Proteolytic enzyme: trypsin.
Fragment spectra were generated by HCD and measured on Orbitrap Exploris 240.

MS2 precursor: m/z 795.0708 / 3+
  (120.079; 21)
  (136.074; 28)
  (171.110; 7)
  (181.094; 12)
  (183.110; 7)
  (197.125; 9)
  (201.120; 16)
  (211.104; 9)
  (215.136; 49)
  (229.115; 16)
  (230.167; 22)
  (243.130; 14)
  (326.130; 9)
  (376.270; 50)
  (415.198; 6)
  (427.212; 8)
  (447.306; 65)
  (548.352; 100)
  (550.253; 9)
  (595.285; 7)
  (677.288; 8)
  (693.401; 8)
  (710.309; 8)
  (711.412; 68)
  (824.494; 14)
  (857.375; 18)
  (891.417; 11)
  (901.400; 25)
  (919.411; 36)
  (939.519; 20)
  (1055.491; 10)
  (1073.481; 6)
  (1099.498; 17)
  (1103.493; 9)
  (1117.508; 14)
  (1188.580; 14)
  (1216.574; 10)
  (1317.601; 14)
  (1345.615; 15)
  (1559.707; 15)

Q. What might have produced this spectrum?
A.
#1 EIFDSRGNPTVEVDLYTAK(+229.16)	99%

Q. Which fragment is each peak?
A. 120.079 (immonium F), 136.074 (immonium Y), 183.110 (TV-H2O internal), 201.120 (TV internal), 211.104 (VE-H2O internal), 215.136 (a2), 229.115 (VE internal), 230.167 (whole tag), 243.130 (b2), 376.270 (y1), 415.198 (SRGN internal), 427.212 (PTVE internal), 447.306 (y2), 548.352 (y3), 550.253 (b10-H2O^2), 693.401 (y4-H2O), 711.412 (y4), 824.494 (y5), 891.417 (a8), 901.400 (b8-H2O), 919.411 (b8), 939.519 (y6), 1099.498 (b10-H2O), 1117.508 (b10), 1188.580 (a11), 1216.574 (b11), 1345.615 (b12), 1559.707 (b14)